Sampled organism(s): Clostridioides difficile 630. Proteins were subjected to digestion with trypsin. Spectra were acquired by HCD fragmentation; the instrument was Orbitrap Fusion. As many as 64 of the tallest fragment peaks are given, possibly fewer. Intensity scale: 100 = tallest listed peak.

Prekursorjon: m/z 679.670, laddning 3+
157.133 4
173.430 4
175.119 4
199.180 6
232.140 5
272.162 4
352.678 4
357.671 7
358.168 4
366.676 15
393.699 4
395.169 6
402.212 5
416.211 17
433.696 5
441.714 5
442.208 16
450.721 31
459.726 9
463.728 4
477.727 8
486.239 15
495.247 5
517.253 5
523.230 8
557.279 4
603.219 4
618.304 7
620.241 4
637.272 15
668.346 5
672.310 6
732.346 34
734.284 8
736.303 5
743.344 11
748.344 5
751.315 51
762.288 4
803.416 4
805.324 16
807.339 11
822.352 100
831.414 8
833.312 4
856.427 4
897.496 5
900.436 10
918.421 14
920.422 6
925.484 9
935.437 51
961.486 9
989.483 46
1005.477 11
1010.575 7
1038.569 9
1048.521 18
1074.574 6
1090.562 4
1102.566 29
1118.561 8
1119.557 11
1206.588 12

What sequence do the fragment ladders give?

Charge 3+ and m/z 679.670 put the neutral mass of the precursor at 2035.988 Da.

y-ion series, C-terminus onward, starting at 19.018 (water plus a proton):
y1 175.119: +156.101 = R
y2 232.140: +57.021 = G
y3 395.169: +163.029 = M(+31.99)
y4 523.230: +128.061 = Q
y5 637.272: +114.042 = N
y6 751.315: +114.043 = N
y7 822.352: +71.037 = A
y8 935.437: +113.085 = L/I
y9 1048.521: +113.084 = L/I
y10 1119.557: +71.036 = A
y11 1206.588: +87.031 = S
Intact peptide (MH+) less the final y ion: 830.41 = a gap of unknown composition

b series, N-terminal end first, starting from the mass of a proton (1.007):
b(n) 517.253: +516.246 = a gap of unknown composition
b(n) 618.304: +101.051 = T
b(n) 732.346: +114.042 = N
b(n) 831.414: +99.068 = V
b(n) 989.483: +158.069 = possibly A + S, or G + T (order not shown)
b(n) 1102.566: +113.083 = L/I

What the steps support is <516.246>TNVSALLANNQM(+31.99)GR; they leave the rest open. Any L could be I.

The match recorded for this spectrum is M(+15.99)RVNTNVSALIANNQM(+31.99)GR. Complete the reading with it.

516.246: M(+15.99)RVN, 516.248 by calculation
Its calculated mass is 2035.989 Da, and the precursor gives 2035.988.

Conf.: 90%
Matched peaks: 175.119: y1+, 232.140: y2+, 395.169: y3+, 523.230: y4+, 637.272: y5+, 751.315: y6+, 822.352: y7+, 935.437: y8+, 1048.521: y9+, 1119.557: y10+, 1206.588: y11+, 517.253: b4+, 618.304: b5+, 732.346: b6+, 366.676: b6++, 831.414: b7+, 416.211: b7++, 459.726: b8++, 989.483: b9+, 495.247: b9++, 1102.566: b10+, 620.241: y5-NH3+, 734.284: y6-NH3+, 805.324: y7-NH3+, 668.346: b6-CH4SO+, 357.671: b6-H2O++, 900.436: b8-H2O+, 450.721: b8-H2O++, 925.484: b9-CH4SO+, 486.239: b9-H2O++, 1038.569: b10-CH4SO+, 803.416: a7+, 961.486: a9+, 1074.574: a10+, 272.162: internal SAL